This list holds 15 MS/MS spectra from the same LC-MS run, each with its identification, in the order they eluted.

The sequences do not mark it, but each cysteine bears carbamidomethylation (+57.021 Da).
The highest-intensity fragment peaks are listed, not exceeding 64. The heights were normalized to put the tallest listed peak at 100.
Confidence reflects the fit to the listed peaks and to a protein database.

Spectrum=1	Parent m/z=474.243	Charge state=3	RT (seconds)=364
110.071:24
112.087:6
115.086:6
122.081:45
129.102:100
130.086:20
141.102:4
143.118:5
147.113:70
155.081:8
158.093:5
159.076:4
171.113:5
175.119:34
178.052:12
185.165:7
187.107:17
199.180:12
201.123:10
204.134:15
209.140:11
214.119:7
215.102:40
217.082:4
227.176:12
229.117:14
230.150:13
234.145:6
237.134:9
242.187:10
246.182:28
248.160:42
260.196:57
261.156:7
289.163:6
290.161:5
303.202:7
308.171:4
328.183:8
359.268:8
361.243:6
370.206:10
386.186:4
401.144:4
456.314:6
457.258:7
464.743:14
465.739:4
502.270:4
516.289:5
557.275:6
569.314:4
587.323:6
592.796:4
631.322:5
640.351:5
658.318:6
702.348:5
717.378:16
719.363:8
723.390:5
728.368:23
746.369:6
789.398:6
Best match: HVAPCKPEQAQR
How sure: very high
Next best: -
Monoisotopic mass: 1419.7041 Da
Fragment annotation: 175.119 y1 | 110.071 imm(H) | 728.368 y6 | 209.140 a2 | 237.134 b2 | 557.275 y9 2+ | 112.087 imm(R-NH3) | 290.161 b3-H2O | 631.322 y5 | 158.093 y1-NH3 | 308.171 b3 | 592.796 y10 2+ | 502.270 y4

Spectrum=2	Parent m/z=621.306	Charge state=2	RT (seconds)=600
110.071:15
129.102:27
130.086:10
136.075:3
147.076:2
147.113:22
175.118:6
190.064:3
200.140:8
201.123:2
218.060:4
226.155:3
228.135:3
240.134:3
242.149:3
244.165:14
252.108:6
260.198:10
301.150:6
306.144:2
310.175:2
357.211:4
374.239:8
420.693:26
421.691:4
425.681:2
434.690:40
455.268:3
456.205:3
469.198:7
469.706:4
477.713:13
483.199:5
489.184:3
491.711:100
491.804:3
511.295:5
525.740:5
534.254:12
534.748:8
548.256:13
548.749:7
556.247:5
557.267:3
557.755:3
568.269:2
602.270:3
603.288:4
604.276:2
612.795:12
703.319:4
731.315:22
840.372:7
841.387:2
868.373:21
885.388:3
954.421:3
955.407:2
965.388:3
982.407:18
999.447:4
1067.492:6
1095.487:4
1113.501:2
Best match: GCDRLEHNIK
How sure: very high
Next best: -
Monoisotopic mass: 1240.5983 Da
Fragment annotation: 491.711 b8 2+ | 434.690 b7 2+ | 129.102 y1-H2O | 731.315 b6 | 147.113 y1 | 868.373 b7 | 982.407 b8 | 110.071 imm(H) | 548.256 b9 2+ | 612.795 prec-NH3 2+ | 130.086 y1-NH3 | 260.198 y2 | 374.239 y3 | 200.140 int. NI-CO | 840.372 a7 | 252.108 int. HN | 511.295 y4 | 483.199 b8-NH3 2+ | 703.319 a6 | 357.211 y3-NH3 | 1095.487 b9 | 218.060 b2 | 489.184 b4 | 602.270 b5 | 954.421 a8 | 455.268 y7 2+ | 228.135 int. NI | 965.388 b8-NH3 | 190.064 a2 | 425.681 b7-H2O 2+

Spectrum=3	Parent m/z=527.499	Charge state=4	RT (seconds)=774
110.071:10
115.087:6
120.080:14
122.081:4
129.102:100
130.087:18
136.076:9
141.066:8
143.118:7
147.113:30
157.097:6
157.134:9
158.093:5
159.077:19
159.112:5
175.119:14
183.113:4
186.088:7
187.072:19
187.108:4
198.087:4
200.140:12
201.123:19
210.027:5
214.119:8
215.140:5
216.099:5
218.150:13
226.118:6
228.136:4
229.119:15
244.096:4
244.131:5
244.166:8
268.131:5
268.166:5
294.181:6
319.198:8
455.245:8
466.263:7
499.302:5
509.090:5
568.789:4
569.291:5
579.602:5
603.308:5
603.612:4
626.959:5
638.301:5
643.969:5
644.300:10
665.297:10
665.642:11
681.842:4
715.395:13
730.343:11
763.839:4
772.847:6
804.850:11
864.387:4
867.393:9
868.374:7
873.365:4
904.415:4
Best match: IDAAKNEEDKENM(ox)HFTAK
How sure: very high
Next best: -
Monoisotopic mass: 2105.9688 Da
Fragment annotation: 129.102 y1-H2O | 147.113 y1 | 201.123 a2 | 130.087 y1-NH3 | 229.119 b2 | 120.080 imm(F) | 218.150 y2 | 200.140 y2-H2O | 804.850 y13 2+ | 110.071 imm(H) | 665.297 y17 3+ | 319.198 y3 | 466.263 y4 | 772.847 y13-CH4SO 2+ | 579.602 y14 3+ | 626.959 y16 3+ | 904.415 y15 2+

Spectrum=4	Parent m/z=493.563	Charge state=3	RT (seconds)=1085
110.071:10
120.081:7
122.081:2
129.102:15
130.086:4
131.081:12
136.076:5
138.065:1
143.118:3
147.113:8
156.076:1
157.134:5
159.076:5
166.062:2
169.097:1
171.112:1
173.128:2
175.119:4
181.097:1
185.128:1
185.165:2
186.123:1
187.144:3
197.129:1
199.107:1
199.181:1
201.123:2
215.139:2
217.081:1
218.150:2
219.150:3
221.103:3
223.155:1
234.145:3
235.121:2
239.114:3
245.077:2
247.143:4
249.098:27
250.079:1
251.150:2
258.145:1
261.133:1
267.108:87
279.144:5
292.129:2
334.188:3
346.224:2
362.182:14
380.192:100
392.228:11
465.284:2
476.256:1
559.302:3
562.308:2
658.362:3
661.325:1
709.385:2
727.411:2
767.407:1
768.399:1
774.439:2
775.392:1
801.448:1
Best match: SADEETHFAVSASK
How sure: high
Next best: -
Monoisotopic mass: 1477.6685 Da
Fragment annotation: 129.102 y1-H2O | 131.081 a2 | 110.071 imm(H) | 147.113 y1 | 120.081 imm(F) | 159.076 b2 | 130.086 y1-NH3 | 234.145 y2 | 709.385 y7

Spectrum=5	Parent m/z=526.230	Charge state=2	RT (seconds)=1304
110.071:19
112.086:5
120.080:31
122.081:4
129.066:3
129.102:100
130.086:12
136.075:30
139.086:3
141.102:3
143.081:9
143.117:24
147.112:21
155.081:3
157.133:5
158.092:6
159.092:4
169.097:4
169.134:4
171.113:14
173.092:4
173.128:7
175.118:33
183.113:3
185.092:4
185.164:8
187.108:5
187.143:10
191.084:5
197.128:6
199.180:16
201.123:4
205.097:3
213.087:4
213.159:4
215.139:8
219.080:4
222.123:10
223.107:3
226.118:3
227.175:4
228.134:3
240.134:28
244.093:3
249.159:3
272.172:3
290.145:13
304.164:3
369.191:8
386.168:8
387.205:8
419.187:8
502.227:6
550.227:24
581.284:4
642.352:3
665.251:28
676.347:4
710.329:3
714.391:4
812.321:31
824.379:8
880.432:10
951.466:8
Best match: (pyro)-QKFDMEDR
How sure: very high
Next best: -
Monoisotopic mass: 1050.4440 Da
Fragment annotation: 175.118 y1 | 812.321 y6 | 120.080 imm(F) | 240.134 b2 | 665.251 y5 | 550.227 y4 | 290.145 y2 | 222.123 b2-H2O | 369.191 b3-H2O | 419.187 y3 | 387.205 b3 | 502.227 b4 | 158.092 y1-NH3 | 112.086 imm(R-NH3) | 223.107 b2-NH3

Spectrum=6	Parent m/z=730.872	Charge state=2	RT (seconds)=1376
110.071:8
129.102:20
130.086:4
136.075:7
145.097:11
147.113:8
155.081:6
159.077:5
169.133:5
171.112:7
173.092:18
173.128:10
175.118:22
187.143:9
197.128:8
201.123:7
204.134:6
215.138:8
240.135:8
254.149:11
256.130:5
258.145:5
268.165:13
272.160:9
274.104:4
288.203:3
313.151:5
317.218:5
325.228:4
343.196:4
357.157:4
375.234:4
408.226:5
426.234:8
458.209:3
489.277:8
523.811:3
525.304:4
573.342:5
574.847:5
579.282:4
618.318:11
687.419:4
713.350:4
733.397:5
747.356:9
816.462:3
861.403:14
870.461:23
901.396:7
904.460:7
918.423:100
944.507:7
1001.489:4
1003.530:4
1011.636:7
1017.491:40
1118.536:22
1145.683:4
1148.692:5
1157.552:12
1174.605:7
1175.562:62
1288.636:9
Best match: ATIGTVGNEENSLR
How sure: very high
Next best: -
Monoisotopic mass: 1459.7267 Da
Fragment annotation: 918.423 y8 | 1175.562 y11 | 1017.491 y9 | 175.118 y1 | 1118.536 y10 | 173.092 b2 | 861.403 y7 | 268.165 b3-H2O | 1157.552 y11-H2O | 618.318 y5 | 145.097 a2 | 254.149 int. TIG-H2O | 173.128 int. TV-CO | 272.160 int. TIG | 187.143 int. TI-CO | 747.356 y6 | 1288.636 y12 | 489.277 y4 | 426.234 b5-H2O | 240.135 int. GTV-H2O | 197.128 int. TI-H2O | 215.138 int. TI | 901.396 y8-NH3 | 201.123 int. TV | 171.112 int. IG | 155.081 b2-H2O | 258.145 int. GTV | 159.077 int. GT | 525.304 b6-H2O | 375.234 y3 | 579.282 y11-H2O 2+ | 343.196 b4 | 288.203 y2

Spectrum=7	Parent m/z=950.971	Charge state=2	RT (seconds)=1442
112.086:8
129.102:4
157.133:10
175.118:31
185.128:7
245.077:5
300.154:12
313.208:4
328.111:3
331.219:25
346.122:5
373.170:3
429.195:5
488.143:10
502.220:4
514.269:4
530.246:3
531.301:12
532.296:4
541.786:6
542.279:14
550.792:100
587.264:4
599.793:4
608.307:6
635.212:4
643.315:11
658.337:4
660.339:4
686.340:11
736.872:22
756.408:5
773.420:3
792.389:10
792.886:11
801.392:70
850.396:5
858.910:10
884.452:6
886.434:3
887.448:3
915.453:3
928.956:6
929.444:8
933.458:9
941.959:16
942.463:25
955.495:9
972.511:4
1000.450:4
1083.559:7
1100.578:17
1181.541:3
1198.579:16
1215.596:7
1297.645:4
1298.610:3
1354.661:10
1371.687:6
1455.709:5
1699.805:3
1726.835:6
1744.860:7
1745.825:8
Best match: ALDETGVDQAQIEAERR
How sure: very high
Next best: -
Monoisotopic mass: 1899.9286 Da
Fragment annotation: 550.792 y9 2+ | 801.392 y14 2+ | 175.118 y1 | 331.219 y2 | 942.463 prec-NH3 2+ | 736.872 y13 2+ | 1100.578 y9 | 1198.579 y10-NH3 | 941.959 prec-H2O 2+ | 542.279 y9-NH3 2+ | 531.301 y4 | 300.154 b3 | 792.886 y14-NH3 2+ | 643.315 y5-NH3 | 686.340 b7 | 792.389 y14-H2O 2+ | 157.133 a2 | 858.910 y15 2+ | 1354.661 y12-NH3 | 955.495 y8-NH3 | 112.086 imm(R-NH3) | 1215.596 y10 | 1083.559 y9-NH3 | 185.128 b2 | 884.452 y7-NH3 | 1371.687 y12 | 608.307 y10 2+ | 1726.835 b16 | 541.786 y9-H2O 2+ | 756.408 y6-NH3 | 245.077 int. DE | 1455.709 y13-NH3 | 850.396 y15-NH3 2+ | 429.195 b4 | 346.122 int. DET | 514.269 y4-NH3 | 1000.450 b10 | 587.264 b6 | 972.511 y8 | 599.793 y10-NH3 2+ | 313.208 y2-H2O | 1297.645 y11-NH3 | 658.337 a7 | 660.339 y5 | 530.246 b5 | 915.453 y16 2+ | 773.420 y6 | 328.111 int. DET-H2O | 373.170 int. TGVD | 1699.805 y15-NH3

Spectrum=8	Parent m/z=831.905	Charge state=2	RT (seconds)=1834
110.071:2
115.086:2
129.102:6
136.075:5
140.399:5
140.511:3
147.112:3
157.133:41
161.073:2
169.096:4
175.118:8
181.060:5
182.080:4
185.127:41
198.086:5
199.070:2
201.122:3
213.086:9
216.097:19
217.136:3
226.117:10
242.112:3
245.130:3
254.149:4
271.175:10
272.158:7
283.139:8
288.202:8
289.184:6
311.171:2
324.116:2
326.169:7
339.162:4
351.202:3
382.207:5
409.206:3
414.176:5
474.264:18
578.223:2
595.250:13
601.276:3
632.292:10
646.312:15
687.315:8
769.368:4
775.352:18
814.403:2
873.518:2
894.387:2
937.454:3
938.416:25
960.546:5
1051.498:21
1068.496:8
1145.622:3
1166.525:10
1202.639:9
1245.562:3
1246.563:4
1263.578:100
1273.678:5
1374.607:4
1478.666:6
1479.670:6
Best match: ALSQPDLYEGDGELR
How sure: very high
Next best: -
Monoisotopic mass: 1661.7897 Da
Fragment annotation: 1263.578 y11 | 185.127 b2 | 157.133 a2 | 938.416 y8 | 1051.498 y9 | 216.097 int. SQ | 474.264 y4 | 775.352 y7 | 646.312 y6 | 1166.525 y10 | 271.175 y2-NH3 | 632.292 y11 2+ | 226.117 int. QP | 213.086 int. PD | 288.202 y2 | 175.118 y1 | 687.315 y12-H2O 2+ | 272.158 b3 | 326.169 int. PDL | 1479.670 y13 isotope | 1478.666 y13 | 136.075 imm(Y) | 382.207 b4-H2O | 198.086 int. SQ-H2O | 254.149 b3-H2O | 1374.607 y12-NH3 | 1246.563 y11-H2O isotope | 201.122 int. LS | 1245.562 y11-H2O
Another precursor seems to contribute: ATSMAGGQSTAAALSLAR, 2+, precursor 832.42. Ions: 960.546 y10 | 1145.622 y12 | 1202.639 y13 | 1273.678 y14

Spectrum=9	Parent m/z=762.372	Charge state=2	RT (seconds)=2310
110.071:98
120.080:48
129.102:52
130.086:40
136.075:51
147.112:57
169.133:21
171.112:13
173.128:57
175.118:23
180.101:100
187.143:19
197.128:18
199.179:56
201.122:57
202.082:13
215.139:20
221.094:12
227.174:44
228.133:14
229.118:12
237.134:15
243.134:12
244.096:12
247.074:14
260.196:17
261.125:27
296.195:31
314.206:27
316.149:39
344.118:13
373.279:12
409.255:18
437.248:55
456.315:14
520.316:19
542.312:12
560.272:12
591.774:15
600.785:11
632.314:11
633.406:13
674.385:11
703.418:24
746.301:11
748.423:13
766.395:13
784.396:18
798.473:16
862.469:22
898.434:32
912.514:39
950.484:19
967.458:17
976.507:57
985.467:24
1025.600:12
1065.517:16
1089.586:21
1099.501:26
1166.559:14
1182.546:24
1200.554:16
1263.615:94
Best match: LM(ox)PTDFELVSEAR
How sure: high
Next best: -
Monoisotopic mass: 1522.7337 Da
Fragment annotation: 1263.615 y11 | 120.080 imm(F) | 261.125 b2 | 175.118 y1 | 950.484 y8 | 197.128 b2-CH4SO | 1065.517 y9 | 1166.559 y10 | 632.314 y11 2+ | 674.385 y6

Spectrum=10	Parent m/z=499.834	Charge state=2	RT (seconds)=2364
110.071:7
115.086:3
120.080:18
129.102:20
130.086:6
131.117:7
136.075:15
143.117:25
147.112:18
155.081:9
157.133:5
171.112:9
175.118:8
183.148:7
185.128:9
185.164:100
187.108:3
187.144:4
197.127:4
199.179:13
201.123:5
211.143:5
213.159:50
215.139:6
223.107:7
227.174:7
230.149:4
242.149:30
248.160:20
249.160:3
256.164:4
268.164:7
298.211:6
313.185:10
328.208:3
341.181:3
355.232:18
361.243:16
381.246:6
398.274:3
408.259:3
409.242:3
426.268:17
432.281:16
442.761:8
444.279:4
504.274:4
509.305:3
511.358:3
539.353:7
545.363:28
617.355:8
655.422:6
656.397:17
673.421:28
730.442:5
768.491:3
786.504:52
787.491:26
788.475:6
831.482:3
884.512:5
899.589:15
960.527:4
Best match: VLLQLALTK
How sure: very high
Next best: -
Monoisotopic mass: 997.6536 Da
Fragment annotation: 185.164 a2 | 786.504 y7 | 213.159 b2 | 242.149 int. LQ | 673.421 y6 | 545.363 y5 | 129.102 y1-H2O | 248.160 y2 | 355.232 int. LLQ | 147.112 y1 | 426.268 int. LQLA | 656.397 y6-NH3 | 361.243 y3 | 432.281 y4 | 899.589 y8 | 199.179 int. LL-CO | 313.185 int. QLA | 185.128 int. LA | 227.174 int. LL | 130.086 y1-NH3 | 215.139 int. LT | 298.211 int. LAL | 157.133 int. LA-CO | 197.127 int. LT-H2O | 187.144 int. LT-CO | 230.149 y2-H2O | 768.491 y7-H2O | 328.208 y6-H2O 2+
Another precursor seems to contribute: LPGILELSR, 2+, precursor 499.31. Ions: 175.118 y1 | 211.143 b2 | 268.164 b3 | 381.246 b4 | 504.274 y4 | 617.355 y5 | 730.442 y6 | 884.512 y8

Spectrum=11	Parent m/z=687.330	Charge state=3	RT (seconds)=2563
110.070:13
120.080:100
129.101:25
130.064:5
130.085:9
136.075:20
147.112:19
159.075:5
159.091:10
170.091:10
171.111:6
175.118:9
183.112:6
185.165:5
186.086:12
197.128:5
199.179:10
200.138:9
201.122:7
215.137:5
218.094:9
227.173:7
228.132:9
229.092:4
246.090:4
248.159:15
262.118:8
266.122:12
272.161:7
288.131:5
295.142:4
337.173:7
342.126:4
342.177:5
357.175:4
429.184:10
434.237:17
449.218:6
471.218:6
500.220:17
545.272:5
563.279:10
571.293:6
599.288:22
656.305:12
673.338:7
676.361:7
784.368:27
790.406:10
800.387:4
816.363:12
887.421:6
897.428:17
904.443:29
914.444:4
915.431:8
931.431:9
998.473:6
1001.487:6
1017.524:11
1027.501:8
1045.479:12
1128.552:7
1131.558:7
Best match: KGDATDVEVTFPEDYFVK
How sure: high
Next best: -
Monoisotopic mass: 2058.9786 Da
Fragment annotation: 120.080 imm(F) | 129.101 y1-H2O | 136.075 imm(Y) | 147.112 y1 | 897.428 y7 | 816.363 b8 | 130.085 y1-NH3 | 915.431 b9 | 449.218 y7 2+ | 998.473 b10-H2O | 197.128 y3 2+ | 800.387 y6 | 342.126 int. PED

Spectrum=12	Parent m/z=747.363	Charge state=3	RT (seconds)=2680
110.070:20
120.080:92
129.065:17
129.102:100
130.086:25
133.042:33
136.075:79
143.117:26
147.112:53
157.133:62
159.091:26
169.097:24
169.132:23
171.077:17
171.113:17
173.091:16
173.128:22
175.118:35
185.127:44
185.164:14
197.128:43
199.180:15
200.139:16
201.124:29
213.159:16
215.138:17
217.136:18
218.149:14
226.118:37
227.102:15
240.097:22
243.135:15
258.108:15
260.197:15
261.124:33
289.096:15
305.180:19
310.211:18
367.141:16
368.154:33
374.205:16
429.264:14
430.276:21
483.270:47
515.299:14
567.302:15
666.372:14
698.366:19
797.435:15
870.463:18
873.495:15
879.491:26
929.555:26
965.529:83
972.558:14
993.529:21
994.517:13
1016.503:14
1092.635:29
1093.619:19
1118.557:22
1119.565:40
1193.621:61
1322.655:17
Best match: AIATCQCLEPMPAVSHWLR
How sure: high
Next best: -
Monoisotopic mass: 2239.0700 Da
Fragment annotation: 965.529 y8 | 157.133 a2 | 1193.621 y10 | 483.270 y8 2+ | 185.127 b2 | 175.118 y1 | 133.042 imm(C(cam)) | 159.091 imm(W) | 110.070 imm(H) | 698.366 y5 | 1322.655 y11 | 797.435 y6

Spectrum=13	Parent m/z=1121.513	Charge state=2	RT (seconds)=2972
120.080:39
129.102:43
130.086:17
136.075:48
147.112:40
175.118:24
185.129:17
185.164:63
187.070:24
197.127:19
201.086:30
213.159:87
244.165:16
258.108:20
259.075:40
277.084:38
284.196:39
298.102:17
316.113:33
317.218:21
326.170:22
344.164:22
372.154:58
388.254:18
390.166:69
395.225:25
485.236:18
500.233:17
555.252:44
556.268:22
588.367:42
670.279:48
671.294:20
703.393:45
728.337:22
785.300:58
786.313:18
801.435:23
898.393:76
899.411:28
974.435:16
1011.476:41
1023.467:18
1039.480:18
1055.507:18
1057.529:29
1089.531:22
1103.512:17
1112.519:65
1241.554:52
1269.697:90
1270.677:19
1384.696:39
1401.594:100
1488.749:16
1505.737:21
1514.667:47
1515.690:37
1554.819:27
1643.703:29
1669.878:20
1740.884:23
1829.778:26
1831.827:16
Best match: VLAEGEELCETLLDDCFTK
How sure: very high
Next best: -
Monoisotopic mass: 2241.0181 Da
Fragment annotation: 1401.594 y11 | 213.159 b2 | 898.393 y7 | 1112.519 y9 | 185.164 a2 | 785.300 y6 | 1241.554 y10 | 670.279 y5 | 1514.667 y12 | 555.252 y4 | 129.102 y1-H2O | 1011.476 y8 | 147.112 y1 | 120.080 imm(F) | 284.196 b3 | 316.113 int. EGE | 201.086 int. AE | 1643.703 y13 | 1829.778 y15 | 395.225 y3 | 187.070 int. EG | 728.337 b7 | 258.108 int. AEG | 298.102 int. EGE-H2O | 130.086 y1-NH3

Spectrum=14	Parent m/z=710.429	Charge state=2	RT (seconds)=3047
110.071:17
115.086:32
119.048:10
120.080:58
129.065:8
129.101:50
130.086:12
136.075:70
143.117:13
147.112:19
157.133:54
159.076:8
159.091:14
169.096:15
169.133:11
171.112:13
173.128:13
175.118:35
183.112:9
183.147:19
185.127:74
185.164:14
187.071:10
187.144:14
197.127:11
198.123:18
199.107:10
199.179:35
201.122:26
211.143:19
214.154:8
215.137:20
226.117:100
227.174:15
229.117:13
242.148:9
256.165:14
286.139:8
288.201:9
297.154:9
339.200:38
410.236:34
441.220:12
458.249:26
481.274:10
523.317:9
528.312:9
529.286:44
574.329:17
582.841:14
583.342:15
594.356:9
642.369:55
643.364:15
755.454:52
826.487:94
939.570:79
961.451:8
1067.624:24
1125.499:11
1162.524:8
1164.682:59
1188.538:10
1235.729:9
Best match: ALAPQLAIIAPWR
How sure: very high
Next best: -
Monoisotopic mass: 1418.8398 Da
Fragment annotation: 226.117 int. PQ | 826.487 y7 | 939.570 y8 | 185.127 b2 | 1164.682 y10 | 642.369 y5 | 157.133 a2 | 755.454 y6 | 529.286 y4 | 339.200 int. PQL | 199.179 int. II-CO | 175.118 y1 | 410.236 int. LAPQ | 458.249 y3 | 1067.624 y9 | 198.123 int. PQ-CO | 574.329 y10-NH3 2+ | 227.174 int. II | 169.096 int. AP | 583.342 y10 2+ isotope | 159.091 imm(W) | 256.165 b3 | 582.841 y10 2+ | 441.220 y3-NH3 | 481.274 b5 | 594.356 b6 | 1235.729 y11 | 242.148 int. QL | 297.154 int. APQ | 523.317 int. PQLAI | 214.154 int. QL-CO

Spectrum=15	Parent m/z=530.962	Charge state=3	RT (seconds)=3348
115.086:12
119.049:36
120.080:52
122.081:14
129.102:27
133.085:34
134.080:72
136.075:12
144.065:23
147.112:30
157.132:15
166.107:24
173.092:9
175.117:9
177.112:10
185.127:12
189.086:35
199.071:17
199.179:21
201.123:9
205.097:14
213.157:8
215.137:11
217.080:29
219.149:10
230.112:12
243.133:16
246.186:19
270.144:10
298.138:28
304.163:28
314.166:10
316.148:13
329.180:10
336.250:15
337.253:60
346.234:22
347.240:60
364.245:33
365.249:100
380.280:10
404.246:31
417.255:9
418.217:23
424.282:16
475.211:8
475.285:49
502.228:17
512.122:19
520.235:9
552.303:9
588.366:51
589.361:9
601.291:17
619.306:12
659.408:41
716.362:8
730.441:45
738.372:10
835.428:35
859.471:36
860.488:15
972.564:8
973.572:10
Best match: DTVFGVLEAALASAVK
How sure: very high
Next best: -
Monoisotopic mass: 1589.8665 Da
Fragment annotation: 120.080 imm(F) | 588.366 y6 | 475.285 y5 | 730.441 y8 | 659.408 y7 | 189.086 a2 | 404.246 y4 | 147.112 y1 | 217.080 b2 | 304.163 int. VFG | 298.138 b3-H2O | 129.102 y1-H2O | 199.071 b2-H2O | 502.228 b5-H2O | 601.291 b6-H2O | 316.148 b3 | 230.112 int. ASA | 619.306 b6 | 329.180 int. ASAV | 314.166 int. LEA | 520.235 b5 | 972.564 y10

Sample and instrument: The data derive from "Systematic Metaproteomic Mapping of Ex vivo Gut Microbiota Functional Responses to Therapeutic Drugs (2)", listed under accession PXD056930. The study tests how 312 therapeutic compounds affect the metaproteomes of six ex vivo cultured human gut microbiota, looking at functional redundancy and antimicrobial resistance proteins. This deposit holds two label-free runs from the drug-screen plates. Recorded for this sample: organism: human gut metagenome; material: feces (ex vivo cultured gut microbiota). enzyme=trypsin. Fragment spectra were generated by HCD and measured on Orbitrap Exploris 480.